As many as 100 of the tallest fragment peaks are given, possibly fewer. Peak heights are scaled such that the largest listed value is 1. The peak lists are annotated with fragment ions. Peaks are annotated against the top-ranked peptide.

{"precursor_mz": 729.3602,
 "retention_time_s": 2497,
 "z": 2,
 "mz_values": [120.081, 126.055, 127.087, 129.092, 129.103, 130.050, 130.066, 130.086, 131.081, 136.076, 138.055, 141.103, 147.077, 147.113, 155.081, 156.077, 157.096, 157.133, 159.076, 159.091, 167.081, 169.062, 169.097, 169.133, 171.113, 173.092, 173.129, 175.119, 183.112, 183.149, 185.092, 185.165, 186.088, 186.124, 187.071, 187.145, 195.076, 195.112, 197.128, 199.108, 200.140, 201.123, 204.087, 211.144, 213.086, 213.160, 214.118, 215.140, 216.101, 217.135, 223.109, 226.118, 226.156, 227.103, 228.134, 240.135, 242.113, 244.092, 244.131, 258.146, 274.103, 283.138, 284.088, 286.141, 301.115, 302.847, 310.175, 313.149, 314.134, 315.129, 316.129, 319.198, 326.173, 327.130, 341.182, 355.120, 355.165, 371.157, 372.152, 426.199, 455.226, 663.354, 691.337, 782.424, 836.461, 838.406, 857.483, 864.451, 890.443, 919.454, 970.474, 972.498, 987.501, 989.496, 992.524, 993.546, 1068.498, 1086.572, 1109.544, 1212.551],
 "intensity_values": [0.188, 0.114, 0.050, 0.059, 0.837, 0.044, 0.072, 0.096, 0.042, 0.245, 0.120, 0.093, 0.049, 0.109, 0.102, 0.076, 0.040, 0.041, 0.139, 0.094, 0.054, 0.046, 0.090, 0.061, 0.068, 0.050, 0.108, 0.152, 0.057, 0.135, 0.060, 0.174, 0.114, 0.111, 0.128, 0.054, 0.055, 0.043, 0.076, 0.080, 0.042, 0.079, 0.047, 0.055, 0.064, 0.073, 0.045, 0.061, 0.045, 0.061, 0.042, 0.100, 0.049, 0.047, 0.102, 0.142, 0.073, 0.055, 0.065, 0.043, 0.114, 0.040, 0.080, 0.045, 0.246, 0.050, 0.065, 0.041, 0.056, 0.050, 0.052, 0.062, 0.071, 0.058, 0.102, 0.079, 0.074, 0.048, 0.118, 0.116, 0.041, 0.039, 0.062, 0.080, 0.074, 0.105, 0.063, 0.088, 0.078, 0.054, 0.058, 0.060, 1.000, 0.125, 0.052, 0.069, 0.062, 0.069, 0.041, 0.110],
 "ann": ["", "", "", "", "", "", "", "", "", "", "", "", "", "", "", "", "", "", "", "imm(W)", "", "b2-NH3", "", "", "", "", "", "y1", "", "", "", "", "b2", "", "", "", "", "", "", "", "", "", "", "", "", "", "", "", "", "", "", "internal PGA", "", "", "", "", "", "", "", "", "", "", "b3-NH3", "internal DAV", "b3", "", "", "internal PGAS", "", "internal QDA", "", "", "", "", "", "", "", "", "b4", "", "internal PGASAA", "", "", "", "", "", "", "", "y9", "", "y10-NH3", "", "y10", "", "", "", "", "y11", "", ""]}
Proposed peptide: GQDAVPGASAAWTAR 99%
PTMs: none; Theoretical neutral mass: 1456.7059 Da; Precursor mass error: -0.0 ppm; Explained intensity: 25%; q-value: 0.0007; Precursor neutral mass: 1456.706 Da; Cleavage: one end was not made by the enzyme; Order not fixed by the main ion series: G1-Q2, G7-A14

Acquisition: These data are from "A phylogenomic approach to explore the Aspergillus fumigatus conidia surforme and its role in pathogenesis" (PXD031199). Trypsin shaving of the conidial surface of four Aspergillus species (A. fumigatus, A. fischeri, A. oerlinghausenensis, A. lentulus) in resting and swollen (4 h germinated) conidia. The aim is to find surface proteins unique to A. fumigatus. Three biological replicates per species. Experimental condition: material: conidial surface peptides (trypsin shaving); medium: potato dextrose agar. Digest: trypsin. Note that the instrument was Q Exactive HF.